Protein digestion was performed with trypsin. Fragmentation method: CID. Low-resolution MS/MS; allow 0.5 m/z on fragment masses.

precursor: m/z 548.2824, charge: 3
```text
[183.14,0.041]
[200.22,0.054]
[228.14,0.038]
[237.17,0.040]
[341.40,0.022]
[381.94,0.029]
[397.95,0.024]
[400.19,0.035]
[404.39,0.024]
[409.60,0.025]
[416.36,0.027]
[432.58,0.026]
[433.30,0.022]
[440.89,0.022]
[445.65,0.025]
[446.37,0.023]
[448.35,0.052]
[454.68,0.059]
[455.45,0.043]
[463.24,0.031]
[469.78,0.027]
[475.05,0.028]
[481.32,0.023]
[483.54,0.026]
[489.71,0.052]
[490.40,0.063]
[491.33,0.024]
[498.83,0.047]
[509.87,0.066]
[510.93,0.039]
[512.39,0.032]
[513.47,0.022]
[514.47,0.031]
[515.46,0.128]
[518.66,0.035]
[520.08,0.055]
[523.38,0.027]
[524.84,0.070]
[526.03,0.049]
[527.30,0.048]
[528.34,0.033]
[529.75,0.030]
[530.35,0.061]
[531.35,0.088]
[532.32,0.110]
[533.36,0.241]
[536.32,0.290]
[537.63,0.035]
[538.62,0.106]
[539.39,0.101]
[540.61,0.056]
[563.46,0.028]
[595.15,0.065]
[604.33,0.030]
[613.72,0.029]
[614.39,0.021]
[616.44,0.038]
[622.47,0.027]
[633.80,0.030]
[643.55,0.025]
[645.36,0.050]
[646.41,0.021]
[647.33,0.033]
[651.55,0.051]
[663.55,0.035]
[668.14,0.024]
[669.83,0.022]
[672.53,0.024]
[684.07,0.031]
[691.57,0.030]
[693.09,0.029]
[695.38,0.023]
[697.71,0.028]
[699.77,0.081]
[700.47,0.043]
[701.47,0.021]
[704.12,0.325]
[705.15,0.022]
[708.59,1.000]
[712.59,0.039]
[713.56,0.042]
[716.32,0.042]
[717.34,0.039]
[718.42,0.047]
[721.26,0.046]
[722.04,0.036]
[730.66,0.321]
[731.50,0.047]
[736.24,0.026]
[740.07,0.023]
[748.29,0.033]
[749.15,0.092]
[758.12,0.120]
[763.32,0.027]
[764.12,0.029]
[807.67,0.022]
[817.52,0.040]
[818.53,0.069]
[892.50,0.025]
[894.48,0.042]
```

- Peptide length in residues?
  Residue count: 13.

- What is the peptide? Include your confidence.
  [Carbamidomethyl]-AVNLIHFQHSYEK 85%

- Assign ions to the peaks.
  b2 228.14
y8(2+) 538.62
y11-H2O(2+) or y11-NH3(2+) 699.77
y11(2+) 708.59
b12(2+) or y12-H2O(2+) 749.15
y12(2+) 758.12

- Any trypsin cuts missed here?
  No, none.